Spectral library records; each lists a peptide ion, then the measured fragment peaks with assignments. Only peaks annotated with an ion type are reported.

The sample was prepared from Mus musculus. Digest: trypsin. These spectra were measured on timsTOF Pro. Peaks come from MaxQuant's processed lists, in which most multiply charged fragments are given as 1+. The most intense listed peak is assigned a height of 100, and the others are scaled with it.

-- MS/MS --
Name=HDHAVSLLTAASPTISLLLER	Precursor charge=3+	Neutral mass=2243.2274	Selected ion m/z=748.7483
# Mass	Abund	annotation
304.165	7	y2
461.190	7	b4
487.754	13	b9^2+
558.792	15	b11^2+
564.831	12	y10^2+
641.843	8	b13-H2O^2+
643.407	30	y5
730.442	42	y6
742.362	15	b7-H2O
760.365	24	b7
873.457	15	b8
944.566	13	y8
956.496	95	b9-H2O
1027.540	21	b10-H2O
1041.634	100	y9
1045.537	39	b10
1045.558	12	y20-NH3^2+
1110.642	17	y10-H2O
1128.654	23	y10
1185.616	24	b12-H2O
1199.688	15	y11
Conf.: confident, 99%

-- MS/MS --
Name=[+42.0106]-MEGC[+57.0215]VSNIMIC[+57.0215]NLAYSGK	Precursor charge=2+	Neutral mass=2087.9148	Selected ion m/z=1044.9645
# Mass	Abund	annotation
291.162	11	y3
303.098	10	b2
454.229	6	y4
520.150	30	b4
525.269	14	y5
619.219	45	b5
638.346	10	y6
706.249	19	b6
802.274	8	b7-H2O
912.423	67	y8
933.380	100	b8
1025.507	42	y9
1156.539	43	y10
1269.629	6	y11
1383.688	7	y12
1453.674	5	y13-NH3
Conf.: confident, 99%

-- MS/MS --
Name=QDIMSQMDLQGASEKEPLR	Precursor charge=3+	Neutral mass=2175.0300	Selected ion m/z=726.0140
# Mass	Abund	annotation
244.091	14	b2
299.171	11	int(LQG)
340.151	22	b3-NH3
357.172	40	b3
385.252	43	y3
470.199	11	b4-H2O
514.292	19	y4
548.794	11	y10-H2O^2+
614.331	23	y11^2+
671.844	36	y12^2+
792.385	28	y14-H2O^2+
836.410	22	y15-NH3^2+
858.463	50	y7
901.435	13	y16-H2O^2+
986.515	63	y9
1114.597	17	y10
1342.677	11	y12
1473.734	61	y13
1601.804	10	y14
1688.829	100	y15
1819.860	23	y16
Conf.: confident, 99%

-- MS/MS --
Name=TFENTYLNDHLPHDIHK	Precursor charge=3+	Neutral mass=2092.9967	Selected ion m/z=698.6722
# Mass	Abund	annotation
221.127	15	a2
249.122	7	b2
284.171	3	y2
345.138	5	int(ENT)
379.162	4	int(NTY)
463.229	7	int(DHLP)
492.207	4	b4
512.284	7	y4
604.791	5	y10-NH3^2+
649.338	10	y5
728.385	11	y6-H2O
746.394	84	y6
859.479	13	y7
996.543	4	y8
1111.553	3	y9
1225.606	9	y10
1338.690	21	y11
1501.756	13	y12
1584.787	14	y13-H2O
1602.801	28	y13
1716.845	49	y14
1810.849	11	b15
1827.874	52	y15-H2O
1845.889	100	y15
Conf.: confident, 99%